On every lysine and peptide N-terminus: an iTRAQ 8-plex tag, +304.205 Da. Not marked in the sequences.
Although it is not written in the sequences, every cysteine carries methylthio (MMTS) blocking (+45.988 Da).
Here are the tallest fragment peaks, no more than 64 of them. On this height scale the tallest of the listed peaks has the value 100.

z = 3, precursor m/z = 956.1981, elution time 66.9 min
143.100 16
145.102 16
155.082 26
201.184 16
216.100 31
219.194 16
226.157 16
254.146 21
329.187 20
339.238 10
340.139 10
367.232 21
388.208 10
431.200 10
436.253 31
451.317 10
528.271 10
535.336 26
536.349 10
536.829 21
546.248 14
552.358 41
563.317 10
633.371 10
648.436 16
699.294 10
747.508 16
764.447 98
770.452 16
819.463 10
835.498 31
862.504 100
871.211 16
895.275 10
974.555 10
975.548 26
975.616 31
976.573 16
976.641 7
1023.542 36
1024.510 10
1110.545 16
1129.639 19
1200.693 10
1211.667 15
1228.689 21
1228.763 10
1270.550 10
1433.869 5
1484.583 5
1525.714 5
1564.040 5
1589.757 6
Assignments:
y1 +K: 451.317
y2 +T: 552.358
y4 +PD: 764.447
y5 +A: 835.498
y7 +GM: 1023.542
b1 +M: 436.253
b5: 862.504
b8 +LPG: 1129.639
y2-NH3: 535.336
int. LPGV: 367.232
Matches:
  MVLVDLPGVINTVTSGMAPDTK, 0.90
PTMs: only the fixed ones
Chemical formula: C112[13C]14H216N30[15N]2O38S2
Precursor mass error: -2.8 ppm
Protein: Dynamin-like GTPase OPA1, mitochondrial (OPA1, O60313)
Organism: Homo sapiens
Neutral mass: 2865.572 Da
Order taken from the database: V2-D5, L6-G8, V9-S15, G16-M17, P19-D20

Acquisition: The sample was prepared from Homo sapiens. The study examines how the proteome of the human lung adenocarcinoma cell line Calu-3 changes on SARS-CoV-2 infection. Infection was done with and without calpeptin, a cysteine protease inhibitor that acts on the viral protease Mpro and on host cathepsin L and calpain. Each sample was fractionated, apparently by cation exchange, and the fractions were analysed by LC-MS/MS. Recorded for this sample: strain: Calu-3; material: cells. The proteins were cleaved with trypsin. Instrument | TripleTOF 5600.